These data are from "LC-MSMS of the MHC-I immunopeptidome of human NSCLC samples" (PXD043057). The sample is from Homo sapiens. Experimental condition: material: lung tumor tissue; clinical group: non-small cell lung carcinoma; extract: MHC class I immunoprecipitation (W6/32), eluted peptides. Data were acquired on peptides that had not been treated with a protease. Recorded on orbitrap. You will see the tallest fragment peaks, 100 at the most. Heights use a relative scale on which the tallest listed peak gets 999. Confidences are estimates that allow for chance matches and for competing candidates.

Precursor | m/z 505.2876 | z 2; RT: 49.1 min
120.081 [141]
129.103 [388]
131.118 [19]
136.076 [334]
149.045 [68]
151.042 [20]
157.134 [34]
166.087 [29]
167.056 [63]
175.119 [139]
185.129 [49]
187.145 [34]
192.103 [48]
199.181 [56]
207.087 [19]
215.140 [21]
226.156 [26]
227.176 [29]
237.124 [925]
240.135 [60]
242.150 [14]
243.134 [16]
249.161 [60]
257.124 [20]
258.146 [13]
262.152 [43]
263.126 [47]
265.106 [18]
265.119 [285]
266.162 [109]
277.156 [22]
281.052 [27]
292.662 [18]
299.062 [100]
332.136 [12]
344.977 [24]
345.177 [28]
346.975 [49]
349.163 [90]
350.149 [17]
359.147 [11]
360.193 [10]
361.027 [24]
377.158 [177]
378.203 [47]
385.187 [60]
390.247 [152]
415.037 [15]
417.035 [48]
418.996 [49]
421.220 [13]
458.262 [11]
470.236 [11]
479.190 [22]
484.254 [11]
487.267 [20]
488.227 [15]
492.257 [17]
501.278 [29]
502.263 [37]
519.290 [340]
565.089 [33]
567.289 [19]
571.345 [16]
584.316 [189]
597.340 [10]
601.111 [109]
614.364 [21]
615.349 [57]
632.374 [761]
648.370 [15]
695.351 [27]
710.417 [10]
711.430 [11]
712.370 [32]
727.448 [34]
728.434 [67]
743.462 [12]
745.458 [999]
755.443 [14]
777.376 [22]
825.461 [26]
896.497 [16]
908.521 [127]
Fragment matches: 175.119: y1; 262.152: y2; 390.247: y3; 519.290: y4; 632.374: y5; 745.458: y6; 908.521: y7; 265.119: b2; 378.203: b3; 501.278: y4-18; 502.263: y4-17; 614.364: y5-18; 615.349: y5-17; 727.448: y6-18; 728.434: y6-17; 360.193: b3-18; 237.124: a2; 199.181: internal LL-28; 215.140: internal LE-28; 227.176: internal LL; 240.135: internal EK-18; 243.134: internal LE; 249.161: internal YL-28; 258.146: internal EK; 277.156: internal YL; 345.177: internal EKS; 458.262: internal LEKS; 136.076: Y immonium
Sequences that fit:
#1 TYLLEKSR, probability 0.99
Molecular formula: C45H76N12O14
Monoisotopic mass: 1008.5604 Da
Bond coverage: 7 of 7
Measured neutral mass: 1008.561 Da